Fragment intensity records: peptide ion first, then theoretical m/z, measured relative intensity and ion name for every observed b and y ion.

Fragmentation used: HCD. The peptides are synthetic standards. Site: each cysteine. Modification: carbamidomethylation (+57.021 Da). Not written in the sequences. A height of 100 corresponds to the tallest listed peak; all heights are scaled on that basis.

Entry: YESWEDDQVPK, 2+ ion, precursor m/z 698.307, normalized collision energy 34
147.113 15 y1
244.166 100 y2
293.113 57 b2
343.234 13 y3
380.145 13 b3
471.293 9 y4
508.738 1 y8^2
586.320 8 y5
701.346 18 y6
830.389 32 y7
1016.468 13 y8
1103.500 33 y9
1232.543 4 y10

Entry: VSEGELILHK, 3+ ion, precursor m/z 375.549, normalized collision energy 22
147.113 5 y1
187.108 8 b2
199.132 1 y3^2
255.674 2 y4^2
284.172 6 y2
312.216 2 y5^2
316.150 1 b3
373.172 1 b4
376.737 1 y6^2
397.256 14 y3
405.248 11 y7^2
469.769 18 y8^2
502.214 2 b5
510.340 9 y4
513.285 100 y9^2
615.298 3 b6
623.424 7 y5
752.466 2 y6
809.488 17 y7
938.531 1 y8

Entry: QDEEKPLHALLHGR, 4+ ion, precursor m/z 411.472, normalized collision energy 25
175.119 11 y1
185.103 27 y3^2
232.140 37 y2
241.645 16 y4^2
244.093 5 b2
268.493 26 y7^3
298.187 5 y5^2
333.706 40 y6^2
338.538 72 y9^3
369.199 51 y3
381.237 24 y10^3
402.235 100 y7^2
424.251 23 y11^3
458.777 17 y8^2
467.265 12 y12^3
482.283 48 y4
505.607 41 y13^3
507.304 90 y9^2
571.351 16 y10^2
595.367 36 y5
635.873 4 y11^2
666.405 31 y6

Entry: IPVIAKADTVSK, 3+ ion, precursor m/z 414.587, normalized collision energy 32
147.113 61 y1
211.144 40 b2
234.145 47 y2
310.213 33 b3
374.714 19 y7^2
410.232 35 y8^2
434.261 31 y4
466.774 100 y9^2
516.308 84 y10^2
549.288 24 y5
564.835 93 y11^2
620.325 41 y6
748.420 29 y7
819.457 52 y8
932.541 48 y9

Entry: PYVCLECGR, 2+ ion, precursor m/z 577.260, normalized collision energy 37
175.119 16 y1
232.140 6 y2
261.123 75 b2
360.192 8 b3
392.171 26 y3
397.668 2 y6^2
520.222 3 b4
521.214 21 y4
634.298 32 y5
794.328 92 y6
893.397 100 y7
1056.460 56 y8

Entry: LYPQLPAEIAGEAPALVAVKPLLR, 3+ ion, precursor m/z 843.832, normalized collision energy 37
175.119 28 y1
277.155 7 b2
398.774 5 y7^2
448.308 7 y8^2
498.340 44 y4
502.266 8 b4
504.850 3 y9^2
588.895 20 y11^2
615.350 6 b5
624.414 4 y12^2
626.435 28 y5
717.446 8 y14^2
725.503 18 y6
752.964 10 y15^2
796.540 52 y7
895.609 37 y8
909.546 3 y18^2
958.072 10 y19^2
1008.693 11 y9
1014.614 4 y20^2
1079.730 7 y10
1176.783 100 y11
1247.820 29 y12
1376.862 5 y13
1433.884 28 y14
1504.921 35 y15
1618.005 6 y16

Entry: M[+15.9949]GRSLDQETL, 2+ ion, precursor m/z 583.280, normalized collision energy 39
132.102 29 y1
205.064 1 b2
233.150 46 y2
281.144 1 b5^2
338.658 14 b6^2
361.165 5 b3
402.687 6 b7^2
448.197 7 b4
467.208 2 b8^2
561.281 18 b5
676.308 100 b6
804.367 43 b7
933.409 26 b8
1034.457 2 b9

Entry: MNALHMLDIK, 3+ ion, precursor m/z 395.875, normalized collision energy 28
147.113 40 y1
246.091 7 b2
260.197 100 y2
317.128 4 b3
375.224 6 y3
378.707 17 y6^2
435.249 9 y7^2
470.768 11 y8^2
488.308 10 y4
527.789 18 y9^2
567.271 6 b5
619.348 20 y5
698.311 1 b6
756.407 25 y6
869.491 8 y7